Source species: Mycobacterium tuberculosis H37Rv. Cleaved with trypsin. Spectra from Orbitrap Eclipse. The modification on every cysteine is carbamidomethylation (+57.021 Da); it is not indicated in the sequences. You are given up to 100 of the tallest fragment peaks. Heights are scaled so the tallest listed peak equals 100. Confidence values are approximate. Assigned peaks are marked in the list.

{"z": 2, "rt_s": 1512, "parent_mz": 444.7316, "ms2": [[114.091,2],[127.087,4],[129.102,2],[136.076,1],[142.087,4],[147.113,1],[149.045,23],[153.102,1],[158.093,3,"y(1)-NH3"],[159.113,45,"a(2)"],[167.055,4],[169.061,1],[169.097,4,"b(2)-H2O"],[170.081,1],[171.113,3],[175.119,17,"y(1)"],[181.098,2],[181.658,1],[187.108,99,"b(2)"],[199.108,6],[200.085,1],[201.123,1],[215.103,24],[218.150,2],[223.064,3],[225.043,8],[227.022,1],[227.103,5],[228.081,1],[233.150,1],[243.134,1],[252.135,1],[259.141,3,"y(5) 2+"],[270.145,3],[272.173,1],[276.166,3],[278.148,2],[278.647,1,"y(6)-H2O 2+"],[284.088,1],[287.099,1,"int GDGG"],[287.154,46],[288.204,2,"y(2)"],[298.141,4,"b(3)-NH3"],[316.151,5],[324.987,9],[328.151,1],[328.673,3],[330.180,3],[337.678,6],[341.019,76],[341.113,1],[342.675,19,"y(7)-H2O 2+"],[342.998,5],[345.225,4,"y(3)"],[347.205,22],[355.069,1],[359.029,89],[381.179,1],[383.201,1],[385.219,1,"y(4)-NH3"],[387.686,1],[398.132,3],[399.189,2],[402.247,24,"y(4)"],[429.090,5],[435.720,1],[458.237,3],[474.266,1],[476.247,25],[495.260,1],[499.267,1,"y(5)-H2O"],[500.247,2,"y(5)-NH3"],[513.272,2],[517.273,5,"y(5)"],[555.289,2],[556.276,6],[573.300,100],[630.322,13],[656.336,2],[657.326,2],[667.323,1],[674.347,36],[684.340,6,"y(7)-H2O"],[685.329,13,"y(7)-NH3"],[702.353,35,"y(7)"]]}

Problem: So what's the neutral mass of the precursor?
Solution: (m/z − 1.00728) × 2 = 887.449 Da.

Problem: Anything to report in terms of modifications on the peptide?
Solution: The answer is no.

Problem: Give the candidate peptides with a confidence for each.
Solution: SVQGDGGIR
Probability correct: 99%
Other contenders: none
Likely co-fragmented peptide: DVTPEATR [z=2] - 215.103 (b(2)); 276.166 (y(2)); 316.151 (b(3)); 347.205 (y(3)); 476.247 (y(4)); 573.300 (y(5)); 674.347 (y(6))